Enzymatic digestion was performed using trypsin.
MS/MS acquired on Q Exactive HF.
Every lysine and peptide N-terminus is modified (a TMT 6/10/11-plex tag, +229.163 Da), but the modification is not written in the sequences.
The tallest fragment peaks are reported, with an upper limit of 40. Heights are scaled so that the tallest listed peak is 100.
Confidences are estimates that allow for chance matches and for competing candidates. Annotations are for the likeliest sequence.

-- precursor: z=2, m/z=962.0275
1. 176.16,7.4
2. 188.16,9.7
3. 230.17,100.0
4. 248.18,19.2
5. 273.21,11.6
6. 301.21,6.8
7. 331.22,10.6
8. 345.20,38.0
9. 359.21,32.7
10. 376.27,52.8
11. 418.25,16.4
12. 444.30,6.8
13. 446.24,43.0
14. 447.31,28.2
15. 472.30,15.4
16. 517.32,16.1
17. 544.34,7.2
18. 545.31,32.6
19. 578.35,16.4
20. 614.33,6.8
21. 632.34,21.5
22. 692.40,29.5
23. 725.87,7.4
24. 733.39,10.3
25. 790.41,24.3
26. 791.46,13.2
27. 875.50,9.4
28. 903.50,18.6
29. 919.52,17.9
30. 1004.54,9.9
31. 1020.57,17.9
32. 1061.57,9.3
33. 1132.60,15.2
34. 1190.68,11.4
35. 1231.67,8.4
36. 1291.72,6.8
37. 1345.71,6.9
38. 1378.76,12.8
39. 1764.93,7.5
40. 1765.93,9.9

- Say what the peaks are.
  y1 +K: 376.27
y2 +A: 447.31
y3 +M: 578.35
y4 +N: 692.40
y5 +V: 791.46
y7 +GA: 919.52
y8 +T: 1020.57
y10 +GL: 1190.68
y11 +T: 1291.72
y12 +S: 1378.76
b1 +D: 345.20
b2 +T: 446.24
b3 +V: 545.31
b4 +S: 632.34
b5 +T: 733.39
b6 +G: 790.41
b7 +L: 903.50
b8 +T: 1004.54
b9 +G: 1061.57
b10 +A: 1132.60
b11 +V: 1231.67
b12 +N: 1345.71
b4-H2O: 614.33
a2: 418.25
a3: 517.32
a7: 875.50
whole tag: 230.17

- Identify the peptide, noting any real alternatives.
  DTVSTGLTGAVNMAK, confident

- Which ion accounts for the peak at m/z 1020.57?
  m/z 1020.57 is assigned as y8, that is, the last 8 residues (TGAVNMAK), charge 1+.

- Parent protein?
  Perilipin-4 (PLIN4, A0A3Q2LFC7), residues 202 to 216.